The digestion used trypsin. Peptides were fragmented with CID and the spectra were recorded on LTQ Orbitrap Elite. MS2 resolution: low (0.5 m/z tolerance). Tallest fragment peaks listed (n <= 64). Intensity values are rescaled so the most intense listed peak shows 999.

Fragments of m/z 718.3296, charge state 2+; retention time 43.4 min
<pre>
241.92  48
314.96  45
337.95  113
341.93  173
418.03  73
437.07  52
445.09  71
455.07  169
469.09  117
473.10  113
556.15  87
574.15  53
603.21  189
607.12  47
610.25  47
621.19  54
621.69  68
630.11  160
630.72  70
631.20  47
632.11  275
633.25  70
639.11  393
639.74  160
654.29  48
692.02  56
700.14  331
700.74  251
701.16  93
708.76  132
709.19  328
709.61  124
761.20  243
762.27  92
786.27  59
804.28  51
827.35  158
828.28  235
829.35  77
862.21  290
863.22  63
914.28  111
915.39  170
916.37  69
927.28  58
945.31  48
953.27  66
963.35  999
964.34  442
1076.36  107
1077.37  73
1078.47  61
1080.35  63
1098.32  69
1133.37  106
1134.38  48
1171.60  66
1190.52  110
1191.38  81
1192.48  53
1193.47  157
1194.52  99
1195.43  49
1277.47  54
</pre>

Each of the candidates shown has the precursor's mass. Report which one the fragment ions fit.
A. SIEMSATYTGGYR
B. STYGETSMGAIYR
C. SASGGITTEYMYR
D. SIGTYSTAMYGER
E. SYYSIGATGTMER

Answer C: SASGGITTEYMYR. Matched b and y fragment ions: 3 for A, 4 for B, 15 for C, 3 for D and 0 for E.

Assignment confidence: very strong
Marked peaks:
m/z 963.35: y7
m/z 964.34: y7 M+1
m/z 639.11: y11²⁺
m/z 709.19: precursor-H2O²⁺
m/z 862.21: y6
m/z 632.11: y4
m/z 761.20: y5
m/z 341.93: b5-H2O
m/z 455.07: b6-H2O
m/z 469.09: y3
m/z 473.10: b6
m/z 337.95: y2
m/z 1190.52: y10
m/z 1076.36: y8
m/z 1133.37: y9
m/z 762.27: y5 M+1
m/z 556.15: b7-H2O
m/z 1191.38: y10 M+1
m/z 1077.37: y8 M+1
m/z 445.09: a6
m/z 633.25: y4 M+1
m/z 1098.32: b11
m/z 1080.35: b11-H2O
m/z 863.22: y6 M+1
m/z 786.27: b9-H2O
m/z 1277.47: y11
m/z 574.15: b7
m/z 804.28: b9
m/z 1134.38: y9 M+1
m/z 945.31: y7-H2O